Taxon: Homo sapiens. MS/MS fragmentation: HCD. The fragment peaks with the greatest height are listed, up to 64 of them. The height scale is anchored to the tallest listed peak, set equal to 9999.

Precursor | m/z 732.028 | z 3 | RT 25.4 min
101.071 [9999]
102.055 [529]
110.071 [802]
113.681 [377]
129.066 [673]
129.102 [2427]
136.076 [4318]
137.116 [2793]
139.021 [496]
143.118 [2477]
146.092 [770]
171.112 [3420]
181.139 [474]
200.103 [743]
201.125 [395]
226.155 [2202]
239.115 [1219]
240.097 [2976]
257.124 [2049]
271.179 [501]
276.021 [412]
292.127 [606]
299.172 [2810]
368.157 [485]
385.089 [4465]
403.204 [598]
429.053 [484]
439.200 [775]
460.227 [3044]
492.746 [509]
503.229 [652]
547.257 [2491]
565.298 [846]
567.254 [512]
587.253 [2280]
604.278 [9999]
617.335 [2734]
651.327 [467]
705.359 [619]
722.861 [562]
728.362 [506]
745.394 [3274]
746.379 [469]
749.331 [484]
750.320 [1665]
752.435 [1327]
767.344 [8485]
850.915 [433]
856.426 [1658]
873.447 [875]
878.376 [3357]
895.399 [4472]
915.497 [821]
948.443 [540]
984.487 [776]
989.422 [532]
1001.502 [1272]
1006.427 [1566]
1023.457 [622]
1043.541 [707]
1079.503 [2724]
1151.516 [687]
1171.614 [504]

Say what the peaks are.
101.071 imm(Q), 102.055 imm(E), 136.076 imm(Y), 143.118 a2, 171.112 b2, 200.103 internal AQ, 226.155 internal PK, 257.124 internal QQ, 271.179 a3, 292.127 internal YQ, 299.172 b3, 403.204 y4, 439.200 y9-H2O++, 460.227 y5, 503.229 y10-H2O++, 547.257 y6, 567.254 y11-H2O++, 587.253 y7-NH3, 604.278 y7, 705.359 b12-H2O++, 749.331 y8-H2O, 750.320 y8-NH3, 752.435 b7, 767.344 y8, 878.376 y9-NH3, 895.399 y9, 915.497 b8, 948.443 y17++, 1006.427 y10-NH3, 1023.457 y10, 1043.541 b9, 1151.516 y11, 1171.614 b10

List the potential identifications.
- VAQPKEVYQQQQYGSGGRGN [99%]